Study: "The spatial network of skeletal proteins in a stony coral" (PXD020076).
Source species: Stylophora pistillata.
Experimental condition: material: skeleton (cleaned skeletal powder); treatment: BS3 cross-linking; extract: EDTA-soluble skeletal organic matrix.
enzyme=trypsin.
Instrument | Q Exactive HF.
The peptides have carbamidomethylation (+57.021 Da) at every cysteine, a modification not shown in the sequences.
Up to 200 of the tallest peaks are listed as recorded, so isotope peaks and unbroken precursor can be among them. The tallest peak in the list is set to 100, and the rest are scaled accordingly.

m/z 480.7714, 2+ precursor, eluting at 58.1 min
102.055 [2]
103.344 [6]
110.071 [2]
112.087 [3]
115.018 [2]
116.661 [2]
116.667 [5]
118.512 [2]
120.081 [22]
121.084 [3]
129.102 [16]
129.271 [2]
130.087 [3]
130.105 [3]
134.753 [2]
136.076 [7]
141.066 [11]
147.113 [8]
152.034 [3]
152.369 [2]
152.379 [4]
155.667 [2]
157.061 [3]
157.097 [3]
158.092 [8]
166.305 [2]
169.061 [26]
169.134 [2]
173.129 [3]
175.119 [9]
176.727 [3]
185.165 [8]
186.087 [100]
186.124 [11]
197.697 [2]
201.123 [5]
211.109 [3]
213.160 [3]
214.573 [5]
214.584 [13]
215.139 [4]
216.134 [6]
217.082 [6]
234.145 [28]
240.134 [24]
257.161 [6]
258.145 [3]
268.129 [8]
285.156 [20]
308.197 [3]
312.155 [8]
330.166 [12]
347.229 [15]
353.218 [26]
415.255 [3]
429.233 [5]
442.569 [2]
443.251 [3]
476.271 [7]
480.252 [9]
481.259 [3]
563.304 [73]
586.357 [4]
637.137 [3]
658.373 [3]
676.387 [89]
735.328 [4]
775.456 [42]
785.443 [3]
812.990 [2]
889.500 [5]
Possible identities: {"ANVLSEISK": "99%"}
Modified residues: none
Calculated monoisotopic mass: 959.5288 Da
Precursor mass error: -0.5 ppm
Share of listed intensity explained: 70%
Backbone bonds with an ion: 8 of 8
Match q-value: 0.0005
Protein: Neural cell adhesion molecule 1 (Ncam1, A0A2B4RIX6)
Precursor neutral mass: 959.528 Da
Residues whose order the peaks leave open: none
Labelled peaks: b2 = 186.087, y6 = 676.387, y5 = 563.304, y7 = 775.456, y2 = 234.145, b2-NH3 = 169.061, b3 = 285.156, y1-H2O = 129.102, y3 = 347.229, internal LSE = 330.166, internal LSE-H2O = 312.155, y1 = 147.113, b3-NH3 = 268.129, a2 = 158.092, internal VL-CO = 185.165, y4 = 476.271, a3 = 257.161, internal SE = 217.082, y2-H2O = 216.134, y8 = 889.500, internal LS = 201.123, internal VLSE = 429.233, internal LSEI = 443.251, y6-H2O = 658.373, y1-NH3 = 130.087, internal VL = 213.160, y1-H2O M+1 = 130.105, internal LS-CO = 173.129, imm(E) = 102.055